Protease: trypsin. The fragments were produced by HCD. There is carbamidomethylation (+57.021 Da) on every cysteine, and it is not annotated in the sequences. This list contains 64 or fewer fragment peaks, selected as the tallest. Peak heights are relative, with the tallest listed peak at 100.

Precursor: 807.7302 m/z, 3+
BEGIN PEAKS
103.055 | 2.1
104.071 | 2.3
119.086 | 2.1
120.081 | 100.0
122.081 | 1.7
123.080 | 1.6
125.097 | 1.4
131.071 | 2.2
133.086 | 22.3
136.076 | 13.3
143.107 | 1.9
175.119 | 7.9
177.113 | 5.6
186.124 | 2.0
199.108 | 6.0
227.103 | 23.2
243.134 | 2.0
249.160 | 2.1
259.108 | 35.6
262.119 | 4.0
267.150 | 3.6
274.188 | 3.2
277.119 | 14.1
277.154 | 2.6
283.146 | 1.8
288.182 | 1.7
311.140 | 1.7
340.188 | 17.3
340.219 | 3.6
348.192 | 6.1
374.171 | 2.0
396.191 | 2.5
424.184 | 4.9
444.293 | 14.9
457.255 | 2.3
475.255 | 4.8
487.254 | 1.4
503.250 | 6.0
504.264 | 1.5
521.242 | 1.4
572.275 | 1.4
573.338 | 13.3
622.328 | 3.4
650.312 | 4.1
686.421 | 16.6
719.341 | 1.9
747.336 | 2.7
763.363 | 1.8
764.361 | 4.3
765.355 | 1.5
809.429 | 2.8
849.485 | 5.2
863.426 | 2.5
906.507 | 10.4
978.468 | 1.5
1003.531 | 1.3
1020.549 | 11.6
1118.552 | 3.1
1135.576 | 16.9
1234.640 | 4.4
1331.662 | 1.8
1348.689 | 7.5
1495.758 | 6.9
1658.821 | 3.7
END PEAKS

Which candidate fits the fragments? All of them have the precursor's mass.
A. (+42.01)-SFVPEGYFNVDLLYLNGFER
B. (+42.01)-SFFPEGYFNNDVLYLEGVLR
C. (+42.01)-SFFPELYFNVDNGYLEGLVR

Answer: C, (+42.01)-SFFPELYFNVDNGYLEGLVR. Count of matched b and y ions: 2 for A, 8 for B and 17 for C.

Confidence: 99%
Fragment assignments: 175.119 y_1 | 274.188 y_2 | 444.293 y_4 | 573.338 y_5 | 686.421 y_6 | 849.485 y_7 | 906.507 y_8 | 1020.549 y_9 | 1135.576 y_10 | 1234.640 y_11 | 1348.689 y_12 | 1495.758 y_13 | 1658.821 y_14 | 277.119 b_2 | 424.184 b_3 | 521.242 b_4 | 763.363 b_6 | 1003.531 y_9-NH3 | 1118.552 y_10-NH3 | 1331.662 y_12-NH3 | 259.108 b_2-H2O | 396.191 a_3 | 199.108 int PE-CO | 227.103 int PE | 243.134 int EL | 249.160 int LY-CO | 262.119 int FN | 277.154 int LY | 283.146 int YF-CO | 311.140 int YF | 340.188 int PEL | 374.171 int FPE | 487.254 int FPEL | 503.250 int PELY | 764.361 int PELYFN | 120.081 imm(F) | 136.076 imm(Y)